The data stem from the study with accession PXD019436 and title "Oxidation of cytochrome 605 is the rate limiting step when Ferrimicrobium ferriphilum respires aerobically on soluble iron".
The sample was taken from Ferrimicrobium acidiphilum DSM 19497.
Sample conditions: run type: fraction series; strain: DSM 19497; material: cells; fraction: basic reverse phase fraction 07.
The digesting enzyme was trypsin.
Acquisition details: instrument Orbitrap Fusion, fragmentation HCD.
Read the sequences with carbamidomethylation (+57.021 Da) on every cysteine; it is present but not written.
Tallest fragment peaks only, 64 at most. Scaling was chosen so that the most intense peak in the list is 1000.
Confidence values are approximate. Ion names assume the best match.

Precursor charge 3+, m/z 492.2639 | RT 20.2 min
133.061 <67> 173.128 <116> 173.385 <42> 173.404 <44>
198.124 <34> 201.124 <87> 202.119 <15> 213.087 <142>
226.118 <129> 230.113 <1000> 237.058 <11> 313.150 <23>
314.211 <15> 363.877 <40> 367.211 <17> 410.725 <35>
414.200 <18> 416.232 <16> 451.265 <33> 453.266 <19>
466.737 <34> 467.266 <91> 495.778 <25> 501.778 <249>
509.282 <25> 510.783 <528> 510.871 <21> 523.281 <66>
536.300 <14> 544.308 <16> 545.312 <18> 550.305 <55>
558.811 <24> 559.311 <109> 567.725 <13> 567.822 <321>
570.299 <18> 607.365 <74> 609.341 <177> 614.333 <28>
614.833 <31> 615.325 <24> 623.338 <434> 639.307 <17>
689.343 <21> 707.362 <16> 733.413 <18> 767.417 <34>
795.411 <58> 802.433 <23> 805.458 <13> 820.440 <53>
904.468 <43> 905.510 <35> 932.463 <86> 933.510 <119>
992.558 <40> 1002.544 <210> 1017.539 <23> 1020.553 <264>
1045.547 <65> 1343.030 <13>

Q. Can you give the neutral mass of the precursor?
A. 1473.770 Da, calculated as (m/z − 1.00728) × 3.

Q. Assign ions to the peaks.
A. y1 133.06 | a2 173.13 | internal PQ-CO 198.12 | b2 201.12 | y2-NH3 213.09 | internal PQ 226.12 | y2 230.11 | internal SPQ 313.15 | b3 314.21 | internal PTGAS 414.20 | b4 451.27 | b9(2+) 467.27 | b10-H2O(2+) 501.78 | b10(2+) 510.78 | b11-H2O(2+) 550.31 | b11(2+) 559.31 | b5 607.37 | b12-H2O(2+) 614.33 | b12-NH3(2+) 614.83 | b12(2+) 623.34 | b7 805.46 | a10 992.56 | b10-H2O 1002.54 | b10 1020.55

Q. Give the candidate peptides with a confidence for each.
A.
1. SILHRPTGASPQPN (almost certain)

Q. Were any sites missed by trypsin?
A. There are none.

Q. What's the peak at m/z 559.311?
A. The peak at m/z 559.311 belongs to b11(2+), i.e. the first 11 residues (SILHRPTGASP), charge 2+.